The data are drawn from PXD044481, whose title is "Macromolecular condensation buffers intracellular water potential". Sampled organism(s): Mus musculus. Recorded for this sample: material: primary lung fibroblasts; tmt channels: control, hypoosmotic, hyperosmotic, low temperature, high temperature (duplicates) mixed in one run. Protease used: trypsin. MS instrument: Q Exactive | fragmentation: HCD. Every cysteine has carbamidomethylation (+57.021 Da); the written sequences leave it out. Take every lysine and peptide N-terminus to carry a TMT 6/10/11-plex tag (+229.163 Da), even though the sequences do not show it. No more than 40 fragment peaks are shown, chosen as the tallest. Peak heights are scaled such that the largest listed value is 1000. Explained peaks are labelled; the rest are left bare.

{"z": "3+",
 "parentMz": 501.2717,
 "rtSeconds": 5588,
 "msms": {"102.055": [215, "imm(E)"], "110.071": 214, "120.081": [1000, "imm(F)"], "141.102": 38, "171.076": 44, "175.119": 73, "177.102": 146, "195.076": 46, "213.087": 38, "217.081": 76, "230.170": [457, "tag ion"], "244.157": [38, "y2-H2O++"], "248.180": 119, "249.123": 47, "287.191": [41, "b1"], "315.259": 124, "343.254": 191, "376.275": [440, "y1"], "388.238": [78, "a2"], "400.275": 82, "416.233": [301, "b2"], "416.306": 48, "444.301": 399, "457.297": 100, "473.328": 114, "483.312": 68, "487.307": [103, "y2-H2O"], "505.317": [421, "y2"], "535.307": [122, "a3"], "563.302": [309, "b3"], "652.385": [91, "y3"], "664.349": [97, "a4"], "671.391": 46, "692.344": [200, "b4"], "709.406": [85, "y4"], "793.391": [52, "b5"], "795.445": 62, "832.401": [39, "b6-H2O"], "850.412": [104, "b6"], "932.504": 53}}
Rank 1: GEFETGFEK, 0.90
Monoisotopic mass: 1500.7866 Da; Mass error: +4.4 ppm; Intensity explained: 66%; Backbone bonds with an ion: 8 of 8; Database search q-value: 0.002; Stretches of unproven order: none